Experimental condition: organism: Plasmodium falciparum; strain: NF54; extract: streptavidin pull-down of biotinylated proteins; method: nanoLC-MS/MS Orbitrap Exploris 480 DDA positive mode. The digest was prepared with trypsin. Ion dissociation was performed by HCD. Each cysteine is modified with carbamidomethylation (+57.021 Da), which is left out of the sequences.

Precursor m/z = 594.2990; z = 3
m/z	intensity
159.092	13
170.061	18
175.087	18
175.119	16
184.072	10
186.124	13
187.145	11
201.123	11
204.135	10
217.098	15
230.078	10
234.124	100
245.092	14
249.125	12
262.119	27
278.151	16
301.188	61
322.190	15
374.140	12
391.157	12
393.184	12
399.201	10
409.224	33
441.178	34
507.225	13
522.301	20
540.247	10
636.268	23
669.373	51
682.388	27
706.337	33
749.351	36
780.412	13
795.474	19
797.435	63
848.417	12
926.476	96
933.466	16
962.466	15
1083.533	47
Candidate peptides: {"KFDESVINVLENDMK": 0.99}
Modified residues: none
Chemical formula: C77H125N19O27S
Monoisotopic mass: 1779.8713 Da
Error: +2.2 ppm
Share of listed intensity explained: 18%
Bonds covered: 8 of 14
Annotated peaks: 278.151 is y2, 393.184 is y3, 507.225 is y4, 636.268 is y5, 706.337 is b6, 749.351 is y6, 848.417 is y7, 933.466 is b8, 962.466 is y8